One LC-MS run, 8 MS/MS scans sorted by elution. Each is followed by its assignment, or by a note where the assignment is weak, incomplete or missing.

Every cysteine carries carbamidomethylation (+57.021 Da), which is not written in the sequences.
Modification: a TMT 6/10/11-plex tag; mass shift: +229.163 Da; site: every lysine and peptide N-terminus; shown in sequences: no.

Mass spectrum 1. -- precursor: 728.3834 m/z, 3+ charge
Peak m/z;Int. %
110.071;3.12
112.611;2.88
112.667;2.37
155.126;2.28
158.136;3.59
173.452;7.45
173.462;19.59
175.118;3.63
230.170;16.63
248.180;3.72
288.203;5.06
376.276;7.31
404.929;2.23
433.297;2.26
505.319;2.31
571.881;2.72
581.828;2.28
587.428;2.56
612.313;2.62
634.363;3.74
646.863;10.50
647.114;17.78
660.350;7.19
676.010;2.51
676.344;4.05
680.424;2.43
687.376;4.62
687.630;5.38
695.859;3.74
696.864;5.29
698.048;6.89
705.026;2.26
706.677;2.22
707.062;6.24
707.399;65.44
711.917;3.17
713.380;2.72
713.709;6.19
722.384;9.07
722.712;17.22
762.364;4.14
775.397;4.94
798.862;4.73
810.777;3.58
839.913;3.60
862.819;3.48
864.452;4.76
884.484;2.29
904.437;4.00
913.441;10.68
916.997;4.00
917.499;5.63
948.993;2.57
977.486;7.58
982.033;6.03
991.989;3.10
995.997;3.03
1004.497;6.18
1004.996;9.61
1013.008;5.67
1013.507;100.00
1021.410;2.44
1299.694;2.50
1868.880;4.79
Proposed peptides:
1) KHNLCGETEEEK with a sodium ion in place of a proton (+21.982 Da) (unlocalised) (40%)
Observed mass: 2182.128 Da
Peaks accounted for:
  722.712 precursor-17^3+
  230.170 intact tag
  722.384 precursor-18^3+
  376.276 y1
  660.350 b7^2+
  775.397 b9^2+
  864.452 y5
  798.862 y11^2+
  904.437 b11^2+
  634.363 y3
  839.913 b10^2+
  110.071 H immonium
  587.428 b1
  505.319 y2

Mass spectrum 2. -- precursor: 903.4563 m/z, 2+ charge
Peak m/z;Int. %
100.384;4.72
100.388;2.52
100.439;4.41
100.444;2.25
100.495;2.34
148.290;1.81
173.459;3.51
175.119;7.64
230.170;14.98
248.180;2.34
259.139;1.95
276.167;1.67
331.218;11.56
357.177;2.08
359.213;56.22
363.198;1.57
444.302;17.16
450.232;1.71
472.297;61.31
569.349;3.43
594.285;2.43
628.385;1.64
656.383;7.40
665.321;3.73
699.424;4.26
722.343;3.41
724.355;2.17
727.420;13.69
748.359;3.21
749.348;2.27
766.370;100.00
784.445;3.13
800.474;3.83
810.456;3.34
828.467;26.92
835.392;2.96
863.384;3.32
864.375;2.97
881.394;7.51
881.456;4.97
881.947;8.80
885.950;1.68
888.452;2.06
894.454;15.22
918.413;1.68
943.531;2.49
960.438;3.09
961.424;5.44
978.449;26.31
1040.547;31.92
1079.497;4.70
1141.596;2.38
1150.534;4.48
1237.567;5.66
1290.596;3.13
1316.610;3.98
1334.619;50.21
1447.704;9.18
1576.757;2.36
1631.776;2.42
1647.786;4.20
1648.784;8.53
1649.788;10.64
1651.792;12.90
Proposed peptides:
1) ELPSATPN[Deamidated]TAGSSSTR (99%)
Modified residues: deamidation on N8
Chemical formula: C71[13C]4H125N20[15N]O30
Share of listed intensity explained: 84%
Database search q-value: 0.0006
From protein: Protein MENT (MENT, Q9BUN1)
Observed mass: 1804.898 Da
Residues the ladder does not order: G11-S12
Peaks accounted for:
  766.370 y8
  472.297 b2
  359.213 b1
  1334.619 y14
  1040.547 b8
  828.467 b6
  978.449 y10
  444.302 a2
  894.454 precursor-18^2+
  230.170 intact tag
  727.420 b5
  331.218 a1
  1447.704 y15
  175.119 y1
  881.394 y9
  656.383 b4
  1237.567 y13
  961.424 y10-17
  1079.497 y11
  1150.534 y12
  699.424 a5
  1316.610 y14-18
  800.474 a6
  665.321 y7
  569.349 b3
  810.456 b6-18
  863.384 y9-18
  748.359 y8-18
  960.438 y10-18
  864.375 y9-17
  594.285 y6
  1141.596 b9
  749.348 y8-17
  724.355 y15^2+
  357.177 int PSAT
  259.139 y2-17
  450.232 y4
  276.167 y2
  628.385 a4
  363.198 y3

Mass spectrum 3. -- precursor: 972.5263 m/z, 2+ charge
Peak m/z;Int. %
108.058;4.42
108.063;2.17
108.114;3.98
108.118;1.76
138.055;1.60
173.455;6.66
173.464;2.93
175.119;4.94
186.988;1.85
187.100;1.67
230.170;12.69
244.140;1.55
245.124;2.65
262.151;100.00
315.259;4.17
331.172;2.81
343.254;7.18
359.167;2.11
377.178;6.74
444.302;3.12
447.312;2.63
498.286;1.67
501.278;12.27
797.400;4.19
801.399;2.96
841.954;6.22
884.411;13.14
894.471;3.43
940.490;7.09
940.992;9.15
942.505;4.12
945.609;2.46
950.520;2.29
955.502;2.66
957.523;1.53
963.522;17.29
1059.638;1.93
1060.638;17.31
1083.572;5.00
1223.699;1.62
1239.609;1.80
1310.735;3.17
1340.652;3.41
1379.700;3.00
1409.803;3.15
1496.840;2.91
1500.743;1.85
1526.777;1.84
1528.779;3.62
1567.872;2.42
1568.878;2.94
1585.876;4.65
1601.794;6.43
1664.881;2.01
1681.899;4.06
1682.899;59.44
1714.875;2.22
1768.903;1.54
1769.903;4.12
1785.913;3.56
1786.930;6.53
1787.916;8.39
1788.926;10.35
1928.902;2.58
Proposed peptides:
1) ITSGKDYSVSAN[Deamidated]SR (99%)
Modified residues: deamidation on N12
Chemical formula: C77[13C]8H140N20[15N]2O29
Share of listed intensity explained: 66%
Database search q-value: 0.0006
From protein: L-lactate dehydrogenase C chain (LDHC, P07864)
Observed mass: 1943.038 Da
Residues the ladder does not order: S3-K5
Peaks accounted for:
  262.151 y2
  1682.899 b12
  1060.638 b6
  963.522 precursor-18^2+
  884.411 y8
  230.170 intact tag
  343.254 b1
  377.178 y3
  1601.794 y13
  841.954 b12^2+
  175.119 y1
  315.259 a1
  1310.735 b8
  1409.803 b9
  444.302 b2
  801.399 y13^2+
  1568.878 b11 13C
  1496.840 b10
  245.124 y2-17
  945.609 b5
  1567.872 b11
  359.167 y3-18
  1664.881 b12-18
  1500.743 y12
  1223.699 b7
  244.140 y2-18

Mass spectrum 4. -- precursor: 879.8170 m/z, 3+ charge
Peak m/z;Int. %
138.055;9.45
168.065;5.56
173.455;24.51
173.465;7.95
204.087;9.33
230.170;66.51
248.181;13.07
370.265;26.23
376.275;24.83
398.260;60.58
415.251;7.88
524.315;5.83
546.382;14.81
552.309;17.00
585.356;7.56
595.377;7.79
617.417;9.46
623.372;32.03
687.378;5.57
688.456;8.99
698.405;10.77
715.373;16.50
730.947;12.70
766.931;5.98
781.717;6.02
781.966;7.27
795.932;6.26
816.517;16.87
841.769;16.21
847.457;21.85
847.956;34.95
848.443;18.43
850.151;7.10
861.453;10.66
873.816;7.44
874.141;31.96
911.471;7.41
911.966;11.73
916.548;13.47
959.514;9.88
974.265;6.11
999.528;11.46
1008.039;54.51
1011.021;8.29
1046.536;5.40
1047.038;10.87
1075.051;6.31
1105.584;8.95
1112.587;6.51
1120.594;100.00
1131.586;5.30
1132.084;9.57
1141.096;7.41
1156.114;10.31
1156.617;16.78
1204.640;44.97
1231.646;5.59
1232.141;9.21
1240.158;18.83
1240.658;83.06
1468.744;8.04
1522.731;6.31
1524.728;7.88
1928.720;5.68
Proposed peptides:
1) PAPQPPVPRPEHCEGAAAGLK (99%)
Modified residues: only the fixed ones
Chemical formula: C111[13C]8H191N31[15N]2O32S
Share of listed intensity explained: 58%
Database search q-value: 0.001
From protein: Protein ZNRD2 (ZNRD2, O60232)
Observed mass: 2636.429 Da
Residues the ladder does not order: P3-Q4, P6-V7, P8-R9, P10-E11, C13-E14, G15-A16
Peaks accounted for:
  1120.594 y19^2+
  230.170 intact tag
  398.260 b2
  1008.039 y17^2+
  623.372 b4
  874.141 precursor-17^3+
  370.265 a2
  376.275 y1
  816.517 y7
  1156.617 y20^2+ 13C
  546.382 y3
  916.548 b7
  911.966 b14^2+ 13C
  999.528 y17-17^2+
  1047.038 b18^2+ 13C
  698.405 b11^2+
  861.453 y14^2+
  1156.114 y20^2+
  959.514 y16^2+
  1132.084 b20^2+ 13C
  617.417 y4
  688.456 y5
  1105.584 y9
  1011.021 b17^2+
  1468.744 y12
  595.377 a4
  585.356 b9^2+
  873.816 precursor-18^3+
  911.471 b14^2+
  1075.051 b19^2+
  766.931 b12^2+
  1046.536 b18^2+
  1131.586 b20^2+

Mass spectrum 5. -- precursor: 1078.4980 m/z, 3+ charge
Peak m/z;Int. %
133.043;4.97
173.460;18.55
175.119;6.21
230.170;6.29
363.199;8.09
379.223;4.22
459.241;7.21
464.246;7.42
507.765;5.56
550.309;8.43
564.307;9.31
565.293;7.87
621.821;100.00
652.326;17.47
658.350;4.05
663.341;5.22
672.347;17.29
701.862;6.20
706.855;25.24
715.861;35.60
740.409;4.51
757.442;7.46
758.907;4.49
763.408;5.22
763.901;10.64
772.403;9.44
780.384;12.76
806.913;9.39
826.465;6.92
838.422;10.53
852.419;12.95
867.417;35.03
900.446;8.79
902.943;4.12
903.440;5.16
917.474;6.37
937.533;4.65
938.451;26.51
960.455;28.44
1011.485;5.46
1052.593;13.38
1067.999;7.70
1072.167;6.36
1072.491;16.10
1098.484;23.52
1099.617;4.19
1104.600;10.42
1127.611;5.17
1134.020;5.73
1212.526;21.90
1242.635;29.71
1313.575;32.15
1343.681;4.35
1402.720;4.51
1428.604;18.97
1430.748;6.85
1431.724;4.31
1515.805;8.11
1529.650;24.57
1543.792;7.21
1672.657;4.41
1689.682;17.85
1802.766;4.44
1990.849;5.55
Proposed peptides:
1) LREECPLDTSLCTDTNCASQSTTSTR isolated at M+1 (99%)
Modified residues: only the fixed ones
Chemical formula: C124[13C]4H215N38[15N]O52S3
Share of listed intensity explained: 83%
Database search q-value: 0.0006
From protein: Protein MENT (MENT, Q9BUN1)
Observed mass: 3232.472 Da (M+1 peak)
Residues the ladder does not order: L1-E4, S24-T25
Peaks accounted for:
  621.821 b8^2+
  715.861 b10^2+
  867.417 y8
  1313.575 y12
  1242.635 b8
  960.455 b14^2+
  938.451 y9
  706.855 b10-18^2+
  1529.650 y14
  1098.484 y10
  1212.526 y11
  1428.604 y13
  1689.682 y15
  652.326 y6
  672.347 b9^2+
  1072.491 precursor-17^3+
  852.419 b12^2+
  780.384 y7
  772.403 b11^2+
  564.307 b7^2+
  900.446 b5-17
  1515.805 a11
  363.199 y3
  565.293 y5
  1067.999 b16^2+
  757.442 b4
  464.246 y4
  459.241 b5^2+
  1543.792 b11
  917.474 b5
  1072.167 precursor-18^3+
  230.170 intact tag
  175.119 y1
  507.765 b6^2+
  1990.849 y18
  663.341 b9-18^2+
  1127.611 b7
  903.440 b13^2+ 13C
  133.043 C(cam) immonium
  740.409 b4-17
  1802.766 y16
  1672.657 y15-17
  1343.681 b9
  379.223 b4^2+
  1099.617 a7
  902.943 b13^2+

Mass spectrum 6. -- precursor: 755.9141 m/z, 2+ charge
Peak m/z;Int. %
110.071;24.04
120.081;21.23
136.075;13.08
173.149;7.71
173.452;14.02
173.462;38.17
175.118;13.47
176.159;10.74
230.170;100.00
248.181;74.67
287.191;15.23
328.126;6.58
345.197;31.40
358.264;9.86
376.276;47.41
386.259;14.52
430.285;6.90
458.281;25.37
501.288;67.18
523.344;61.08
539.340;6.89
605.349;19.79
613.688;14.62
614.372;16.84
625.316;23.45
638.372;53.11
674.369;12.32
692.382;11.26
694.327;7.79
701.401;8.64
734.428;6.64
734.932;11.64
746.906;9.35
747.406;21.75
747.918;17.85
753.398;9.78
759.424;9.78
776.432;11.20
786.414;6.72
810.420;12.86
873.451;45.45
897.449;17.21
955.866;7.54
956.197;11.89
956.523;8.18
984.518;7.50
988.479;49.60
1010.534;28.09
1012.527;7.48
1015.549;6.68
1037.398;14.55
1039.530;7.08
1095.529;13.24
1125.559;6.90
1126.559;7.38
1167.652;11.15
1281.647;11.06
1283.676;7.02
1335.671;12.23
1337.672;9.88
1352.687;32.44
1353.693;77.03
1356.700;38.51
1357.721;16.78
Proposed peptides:
1) GVDLSGN[Deamidated]DFK (99%)
Modified residues: deamidation on N7
Chemical formula: C61[13C]8H109N13[15N]2O22
Share of listed intensity explained: 45%
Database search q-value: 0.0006
From protein: Protein flightless-1 homolog (FLII, Q13045)
Observed mass: 1509.814 Da
Residues the ladder does not order: none
Peaks accounted for:
  230.170 intact tag
  501.288 b3
  523.344 y2
  638.372 y3
  988.479 b8
  376.276 y1
  873.451 b7
  1010.534 y7
  120.081 F immonium
  897.449 y6
  614.372 b4
  287.191 b1
  386.259 b2
  810.420 y5
  358.264 a2
  753.398 y4
  746.906 precursor-18^2+
  701.401 b5
  1126.559 y8 13C
  1125.559 y8

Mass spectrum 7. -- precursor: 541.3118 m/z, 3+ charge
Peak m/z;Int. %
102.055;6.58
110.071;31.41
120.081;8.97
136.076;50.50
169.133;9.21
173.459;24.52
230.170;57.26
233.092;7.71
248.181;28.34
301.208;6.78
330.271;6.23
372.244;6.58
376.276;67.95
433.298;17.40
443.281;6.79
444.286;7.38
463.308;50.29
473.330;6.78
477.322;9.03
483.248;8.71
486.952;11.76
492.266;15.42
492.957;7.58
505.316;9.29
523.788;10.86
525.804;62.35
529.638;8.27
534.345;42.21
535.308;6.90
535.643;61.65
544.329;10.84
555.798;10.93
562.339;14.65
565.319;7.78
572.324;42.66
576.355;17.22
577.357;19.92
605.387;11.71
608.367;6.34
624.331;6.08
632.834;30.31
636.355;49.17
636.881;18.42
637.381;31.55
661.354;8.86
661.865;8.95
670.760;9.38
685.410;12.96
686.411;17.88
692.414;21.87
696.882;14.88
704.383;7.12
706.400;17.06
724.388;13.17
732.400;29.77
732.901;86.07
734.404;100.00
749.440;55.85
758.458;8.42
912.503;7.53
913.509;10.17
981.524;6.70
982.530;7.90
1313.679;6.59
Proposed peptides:
1) AAAELPLEAEK with a sodium ion in place of a proton (+21.982 Da); the site is not settled (90%)
From protein: IQ domain-containing protein N (IQCN, Q9H0B3)
Observed mass: 1620.914 Da
Peaks accounted for:
  376.276 y1
  525.804 y7^2+
  230.170 intact tag
  572.324 b4
  576.355 y3
  685.410 b5
  544.329 a4
  505.316 y2
  535.308 precursor-18^3+
  443.281 b3
  301.208 b1
  102.055 E immonium
  372.244 b2

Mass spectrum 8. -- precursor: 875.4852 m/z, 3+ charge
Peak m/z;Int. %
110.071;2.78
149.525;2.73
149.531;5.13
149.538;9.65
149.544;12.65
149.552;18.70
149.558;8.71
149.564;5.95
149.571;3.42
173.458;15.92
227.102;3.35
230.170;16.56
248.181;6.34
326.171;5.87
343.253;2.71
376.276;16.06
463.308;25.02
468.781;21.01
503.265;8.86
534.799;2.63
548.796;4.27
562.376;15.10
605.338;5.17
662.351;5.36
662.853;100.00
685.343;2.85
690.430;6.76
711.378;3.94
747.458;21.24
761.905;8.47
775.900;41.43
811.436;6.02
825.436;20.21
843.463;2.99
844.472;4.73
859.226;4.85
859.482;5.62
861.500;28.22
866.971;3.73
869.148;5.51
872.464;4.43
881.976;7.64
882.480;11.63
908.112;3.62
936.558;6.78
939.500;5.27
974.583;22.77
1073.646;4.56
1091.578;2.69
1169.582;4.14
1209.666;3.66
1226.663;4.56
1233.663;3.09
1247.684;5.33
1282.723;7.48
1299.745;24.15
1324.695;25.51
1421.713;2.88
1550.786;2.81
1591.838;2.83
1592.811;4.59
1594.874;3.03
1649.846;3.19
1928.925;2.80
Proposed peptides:
1) SKFDCLDPEVLNGQVSK isolated at M+1 (99%)
Modified residues: only the fixed ones
Chemical formula: C107[13C]12H194N25[15N]3O35S
Share of listed intensity explained: 70%
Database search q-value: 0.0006
From protein: Dynein axonemal heavy chain 6 (DNAH6, Q9C0G6)
Observed mass: 2623.434 Da (M+1 peak)
Residues the ladder does not order: S1-D4
Peaks accounted for:
  662.853 b7^2+
  775.900 b9^2+
  861.500 y6
  1324.695 b7
  463.308 y2
  1299.745 y10
  974.583 y7
  747.458 y5
  468.781 b4^2+
  825.436 b10^2+
  230.170 intact tag
  376.276 y1
  562.376 y3
  882.480 b11^2+ 13C
  881.976 b11^2+
  1282.723 y10-17
  936.558 b4
  690.430 y4
  326.171 int LDP
  869.148 precursor-18^3+
  605.338 b6^2+
  844.472 y6-17
  1073.646 y8
  548.796 b5^2+
  711.378 b8^2+
  1209.666 b6
  227.102 int PE
  1649.846 b10
  1550.786 b9

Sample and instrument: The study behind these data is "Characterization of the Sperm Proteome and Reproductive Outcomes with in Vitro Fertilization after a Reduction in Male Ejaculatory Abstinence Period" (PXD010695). Taxon: Homo sapiens. The study asks why semen from a short ejaculatory abstinence gives better sperm quality and IVF outcomes. Normal men gave a semen sample after 3–7 days of abstinence and a second one after 1–3 hours, and sperm proteomes and protein lysine modifications were compared between the two abstinence periods. Experimental condition: material: sperm from semen; clinical group: normal. The digestion used trypsin. Fragment spectra were generated by HCD and measured on Orbitrap Fusion.